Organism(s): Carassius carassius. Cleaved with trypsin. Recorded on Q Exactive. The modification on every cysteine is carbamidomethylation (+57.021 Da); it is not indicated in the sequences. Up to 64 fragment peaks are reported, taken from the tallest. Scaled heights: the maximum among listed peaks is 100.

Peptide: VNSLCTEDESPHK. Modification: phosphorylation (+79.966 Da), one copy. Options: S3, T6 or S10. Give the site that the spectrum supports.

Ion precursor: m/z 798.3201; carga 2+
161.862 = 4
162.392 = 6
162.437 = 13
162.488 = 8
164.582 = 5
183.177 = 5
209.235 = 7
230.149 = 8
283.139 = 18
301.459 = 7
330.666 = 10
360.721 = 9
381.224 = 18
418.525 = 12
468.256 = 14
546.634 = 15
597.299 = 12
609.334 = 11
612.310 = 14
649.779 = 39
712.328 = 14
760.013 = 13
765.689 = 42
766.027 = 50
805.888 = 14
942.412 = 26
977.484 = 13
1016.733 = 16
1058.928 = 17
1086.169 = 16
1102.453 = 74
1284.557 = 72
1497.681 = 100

Fits S3, not T6: y8 at 942.412 and y9 at 1102.453. S3 accounts for y4 at 468.256, y8 at 942.412 and y9 at 1102.453, which S10 cannot do. The position is S3, as in VNS[Phospho]LCTEDESPHK.

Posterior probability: 99%
Assignments: 283.14 b3-H3PO4, 381.22 y3, 468.26 y4, 597.30 y5, 712.33 y6, 942.41 y8, 1102.45 y9, 1284.56 y11-H3PO4